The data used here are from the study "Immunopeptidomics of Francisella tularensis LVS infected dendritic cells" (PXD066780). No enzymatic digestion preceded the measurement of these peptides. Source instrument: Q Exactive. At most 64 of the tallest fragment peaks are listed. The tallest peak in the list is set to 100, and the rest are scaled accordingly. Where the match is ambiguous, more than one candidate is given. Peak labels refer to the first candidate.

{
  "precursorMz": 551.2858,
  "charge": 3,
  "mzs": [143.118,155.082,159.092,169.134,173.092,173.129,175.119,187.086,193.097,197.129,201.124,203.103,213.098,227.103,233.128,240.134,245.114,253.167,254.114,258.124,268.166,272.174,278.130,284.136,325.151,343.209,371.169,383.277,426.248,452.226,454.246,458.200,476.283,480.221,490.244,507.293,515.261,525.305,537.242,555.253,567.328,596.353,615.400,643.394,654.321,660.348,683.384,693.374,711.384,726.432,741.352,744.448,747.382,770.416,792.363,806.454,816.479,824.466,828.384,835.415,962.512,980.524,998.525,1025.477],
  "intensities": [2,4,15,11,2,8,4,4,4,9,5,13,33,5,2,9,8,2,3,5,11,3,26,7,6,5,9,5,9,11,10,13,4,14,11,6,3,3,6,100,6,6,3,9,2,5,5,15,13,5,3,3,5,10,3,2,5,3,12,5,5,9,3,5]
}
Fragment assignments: 159.092 imm W; 169.134 internal-PV-CO; 173.129 internal-LS-CO; 197.129 internal-PV; 201.124 internal-LS; 213.098 y2; 240.134 b2-H2O; 258.124 internal-AW; 268.166 internal-PVA; 278.130 y6²⁺; 284.136 y3; 371.169 y4; 454.246 internal-PVAW; 458.200 y5; 480.221 internal-PSSAH; 507.293 b5-H2O; 525.305 b5; 537.242 y6-H2O; 555.253 y6; 567.328 internal-PVAWL; 654.321 y7; 683.384 a6; 693.374 b6-H2O; 711.384 b6; 741.352 y8; 806.454 b7-H2O; 824.466 b7; 828.384 y9; 980.524 b9-H2O; 998.525 b9
Best hit: EKPVAWLSSVPSSAHG
How sure: 0.99
Mods: none
Elemental formula: C74H114N20O23
Precursor mass error: -0.6 ppm
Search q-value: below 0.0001
Source protein: Antigen-presenting glycoprotein CD1d2 (Cd1d2, P11610)
Organism: Mus musculus
Precursor neutral mass: 1650.836 Da
Stretches of unproven order: E1-A5, H15-G16